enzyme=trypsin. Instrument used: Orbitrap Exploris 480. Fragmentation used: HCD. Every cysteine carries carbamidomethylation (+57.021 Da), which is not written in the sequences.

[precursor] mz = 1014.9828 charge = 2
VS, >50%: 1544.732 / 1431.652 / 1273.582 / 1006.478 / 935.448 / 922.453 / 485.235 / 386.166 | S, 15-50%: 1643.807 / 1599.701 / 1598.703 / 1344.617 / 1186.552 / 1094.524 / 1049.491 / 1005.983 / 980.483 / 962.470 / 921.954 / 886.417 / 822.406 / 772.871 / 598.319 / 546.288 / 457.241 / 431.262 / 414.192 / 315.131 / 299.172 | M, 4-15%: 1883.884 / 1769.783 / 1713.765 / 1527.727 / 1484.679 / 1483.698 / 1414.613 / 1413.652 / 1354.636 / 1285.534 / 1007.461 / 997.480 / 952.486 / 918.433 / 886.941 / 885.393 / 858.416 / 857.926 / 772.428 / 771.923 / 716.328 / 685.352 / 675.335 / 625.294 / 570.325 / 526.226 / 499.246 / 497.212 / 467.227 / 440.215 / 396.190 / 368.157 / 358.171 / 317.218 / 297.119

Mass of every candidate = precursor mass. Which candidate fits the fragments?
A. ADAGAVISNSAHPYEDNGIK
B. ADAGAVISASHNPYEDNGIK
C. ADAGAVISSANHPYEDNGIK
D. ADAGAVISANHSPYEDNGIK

ADAGAVISASHNPYEDNGIK, labeled B. Tally of matched b and y ions: 26 for A, 29 for B, 27 for C and 27 for D.

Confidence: 0.99
Peaks accounted for:
317.218: y3 +GIK
431.262: y4 +N
546.288: y5 +D
675.335: y6 +E
935.448: y8 +PY
1049.491: y9 +N
1186.552: y10 +H
1273.582: y11 +S
1344.617: y12 +A
1431.652: y13 +S
716.328: y13^2
1544.732: y14 +I
772.871: y14^2
1643.807: y15 +V
822.406: y15^2
857.926: y16^2 +A
921.954: y18^2 +AG
315.131: b4
386.166: b5 +A
485.235: b6 +V
598.319: b7 +I
685.352: b8 +S
980.483: b11 +ASH
1094.524: b12 +N
1354.636: b14 +PY
1483.698: b15 +E
1598.703: b16 +D
1769.783: b18 +NG
885.393: b18^2
918.433: y8-NH3
1413.652: y13-H2O
1414.613: y13-NH3
1527.727: y14-NH3
297.119: b4-H2O
368.157: b5-H2O
467.227: b6-H2O
962.470: b11-H2O
358.171: a5
457.241: a6
570.325: a7
952.486: a11
1005.983: precursor-H2O^2
1006.478: precursor-NH3^2
299.172: internal AGAV
922.453: y18^2 13C
1599.701: b16 13C